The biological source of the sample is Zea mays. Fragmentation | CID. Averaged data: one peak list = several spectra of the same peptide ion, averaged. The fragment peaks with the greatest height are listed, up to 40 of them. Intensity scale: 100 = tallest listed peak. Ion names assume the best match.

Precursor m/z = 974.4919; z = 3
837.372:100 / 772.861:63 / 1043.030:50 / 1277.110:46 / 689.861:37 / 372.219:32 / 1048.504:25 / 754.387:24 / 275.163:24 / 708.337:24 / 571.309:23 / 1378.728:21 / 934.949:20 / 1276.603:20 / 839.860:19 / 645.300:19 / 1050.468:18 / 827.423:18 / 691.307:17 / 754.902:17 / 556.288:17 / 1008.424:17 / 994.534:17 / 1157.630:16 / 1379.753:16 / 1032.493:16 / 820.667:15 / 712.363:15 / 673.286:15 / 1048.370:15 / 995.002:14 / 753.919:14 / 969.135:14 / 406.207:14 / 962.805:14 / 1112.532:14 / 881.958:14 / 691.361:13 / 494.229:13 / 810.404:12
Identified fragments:
275.163,y2 +QK
372.219,y3 +P
571.309,y5 +AQ
827.423,y7 +QQ
1378.728,y12
689.861,y12^2
881.958,y15^2 +QQQ
1043.030,y18^2 +PPQ
494.229,b4
837.372,b7 +SQQ
708.337,b12^2
810.404,y7-NH3
691.307,b6-H2O
1379.753,y12+i
Peptide: LHQDSQQPPQQQQPQVQVQQAQPQK
Certainty: very likely, 90%
Modified residues: none; Calculated mass: 2920.4540 Da; Share of listed intensity explained: 44%; Bonds covered: 9 of 24